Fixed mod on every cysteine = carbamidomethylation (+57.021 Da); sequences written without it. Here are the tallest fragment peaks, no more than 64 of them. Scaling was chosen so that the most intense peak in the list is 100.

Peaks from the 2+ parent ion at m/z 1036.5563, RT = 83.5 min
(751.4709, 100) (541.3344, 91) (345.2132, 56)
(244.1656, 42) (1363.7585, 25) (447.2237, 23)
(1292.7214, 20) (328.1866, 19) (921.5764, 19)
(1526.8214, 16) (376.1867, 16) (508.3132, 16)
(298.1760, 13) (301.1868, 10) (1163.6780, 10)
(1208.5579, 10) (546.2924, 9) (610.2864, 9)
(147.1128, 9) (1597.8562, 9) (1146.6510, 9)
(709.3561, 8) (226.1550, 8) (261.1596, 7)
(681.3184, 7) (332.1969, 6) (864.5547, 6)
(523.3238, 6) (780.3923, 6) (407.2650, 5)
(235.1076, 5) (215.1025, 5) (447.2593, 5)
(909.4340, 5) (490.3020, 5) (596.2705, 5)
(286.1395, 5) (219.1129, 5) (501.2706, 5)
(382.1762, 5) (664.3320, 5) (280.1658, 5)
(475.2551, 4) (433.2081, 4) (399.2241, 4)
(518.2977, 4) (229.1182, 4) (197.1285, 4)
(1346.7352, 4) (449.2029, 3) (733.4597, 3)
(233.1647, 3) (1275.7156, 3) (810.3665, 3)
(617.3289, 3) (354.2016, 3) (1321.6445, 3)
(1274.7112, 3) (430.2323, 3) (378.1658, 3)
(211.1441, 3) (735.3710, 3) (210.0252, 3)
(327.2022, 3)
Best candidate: VDLFAYAEQNGIPLPVTPK (confidence 0.99)
Elemental formula: C97H150N22O28; Calculated mass: 2071.0990 Da; Share of listed intensity explained: 89%; Bond coverage: 14 of 18; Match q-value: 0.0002; Taxon: Porites lobata; Precursor neutral mass: 2071.098 Da; Order taken from the database: V1-D2, Q9-N10, P13-L14, P15-V16
Peak identities:
(751.4709, 100)[y7] (541.3344, 91)[y5] (345.2132, 56)[y3]
(244.1656, 42)[y2] (1363.7585, 25)[y13] (447.2237, 23)[int(DLFA)]
(1292.7214, 20)[y12] (328.1866, 19)[b3] (921.5764, 19)[y9]
(1526.8214, 16)[y14] (376.1867, 16)[int(DLF)] (508.3132, 16)[int(PLPVT)]
(298.1760, 13)[int(PVT)] (301.1868, 10)[?] (1163.6780, 10)[y11]
(1208.5579, 10)[b11] (546.2924, 9)[b5] (610.2864, 9)[?]
(147.1128, 9)[y1] (1597.8562, 9)[y15] (1146.6510, 9)[y11-NH3]
(709.3561, 8)[b6] (226.1550, 8)[y2-H2O] (261.1596, 7)[int(LF)]
(681.3184, 7)[?] (332.1969, 6)[int(LFA)] (864.5547, 6)[y8]
(523.3238, 6)[y5-H2O] (780.3923, 6)[b7] (407.2650, 5)[int(PLPV)]
(235.1076, 5)[int(AY)] (215.1025, 5)[b2] (447.2593, 5)[a4]
(909.4340, 5)[b8] (490.3020, 5)[?] (596.2705, 5)[?]
(286.1395, 5)[?] (219.1129, 5)[int(FA)] (501.2706, 5)[?]
(382.1762, 5)[int(FAY)] (664.3320, 5)[?] (280.1658, 5)[int(PVT-H2O)]
(475.2551, 4)[b4] (433.2081, 4)[?] (399.2241, 4)[?]
(518.2977, 4)[a5] (229.1182, 4)[int(DL)] (197.1285, 4)[int(PV)]
(1346.7352, 4)[y13-NH3] (449.2029, 3)[?] (733.4597, 3)[y7-H2O]
(233.1647, 3)[int(LF-CO)] (1275.7156, 3)[y12-H2O isotope] (810.3665, 3)[?]
(617.3289, 3)[?] (354.2016, 3)[?] (1321.6445, 3)[b12]
(1274.7112, 3)[y12-H2O] (430.2323, 3)[?] (378.1658, 3)[?]
(211.1441, 3)[int(IP)] (735.3710, 3)[?] (210.0252, 3)[?]
(327.2022, 3)[y3-H2O]

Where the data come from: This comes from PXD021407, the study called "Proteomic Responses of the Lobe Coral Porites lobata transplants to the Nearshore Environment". Sample origin: Porites lobata. Experimental condition: material: coral fragment; extract: host S9 post-mitochondrial protein fraction, tryptic digest. Digestion: trypsin. Instrument: Q Exactive, HCD.